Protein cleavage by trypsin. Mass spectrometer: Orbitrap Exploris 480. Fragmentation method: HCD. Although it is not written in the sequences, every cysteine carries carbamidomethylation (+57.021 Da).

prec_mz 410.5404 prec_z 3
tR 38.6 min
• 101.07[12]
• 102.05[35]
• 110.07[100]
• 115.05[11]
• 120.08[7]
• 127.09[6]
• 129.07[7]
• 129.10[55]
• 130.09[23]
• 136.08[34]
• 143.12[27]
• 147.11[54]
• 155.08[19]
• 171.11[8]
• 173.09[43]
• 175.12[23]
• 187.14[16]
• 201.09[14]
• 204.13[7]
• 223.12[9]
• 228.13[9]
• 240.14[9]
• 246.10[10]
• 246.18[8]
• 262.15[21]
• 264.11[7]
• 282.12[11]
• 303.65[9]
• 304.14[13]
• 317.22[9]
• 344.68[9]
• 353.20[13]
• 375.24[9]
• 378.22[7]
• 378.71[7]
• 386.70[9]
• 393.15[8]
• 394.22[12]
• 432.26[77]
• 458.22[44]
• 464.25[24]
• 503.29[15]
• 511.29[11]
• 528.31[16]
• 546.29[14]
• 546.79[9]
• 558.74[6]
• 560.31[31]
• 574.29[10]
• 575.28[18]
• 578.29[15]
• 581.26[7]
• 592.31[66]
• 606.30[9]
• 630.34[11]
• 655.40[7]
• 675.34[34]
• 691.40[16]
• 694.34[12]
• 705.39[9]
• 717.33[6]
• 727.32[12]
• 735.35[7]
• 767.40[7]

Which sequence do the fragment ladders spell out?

Precursor record: m/z 410.5404 | charge 3+ | neutral mass 1228.599 Da.

y series | from C-terminus | start H2O + H+ (19.018):
y1 175.12: +156.10 = R
y2 262.15: +87.03 = S
y3 375.24: +113.09 = L/I
y4 432.26: +57.02 = G
y5 503.29: +71.03 = A
y6 560.31: +57.02 = G
y7 675.34: +115.03 = possibly D
Last y ion to whole peptide (MH+): 554.27 = a stretch that the mass alone does not identify

Reading the b ions from the N-terminus, with a proton (1.007) as the start:
b2 304.14: +303.13 = a gap (could be M(+15.99) + R, in either order)
b4 458.22: +154.08 = a gap (could be G + P, in either order)
b(n) 727.32: +269.10 = a stretch that the mass alone does not identify

Joining the ladders at b 458.22 and y 675.34: 97.05 = P

The steps fix [gap 303.13][gap 154.08]P[gap 115.03]GAGLSR, where a mass stands for residues that they leave open. L = Leu or Ile.

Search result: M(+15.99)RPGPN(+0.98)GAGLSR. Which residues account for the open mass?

Gap 303.13 -> M(+15.99)R (303.137)
Gap 154.08 -> PG (154.074)
Gap 115.03 -> N(+0.98) (115.027)
Whole peptide: calculated 1228.598 Da, measured 1228.599.

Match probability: 99%
Explained peaks: 175.12 -> y(1)+, 240.14 -> b(2)-CH4SO+, 262.15 -> y(2)+, 304.14 -> b(2)+, 375.24 -> y(3)+, 386.70 -> y(8)++, 394.22 -> b(4)-CH4SO+, 432.26 -> y(4)+, 458.22 -> b(4)+, 503.29 -> y(5)+, 560.31 -> y(6)+, 606.30 -> b(6)-CH4SO+, 675.34 -> y(7)+, 727.32 -> b(7)+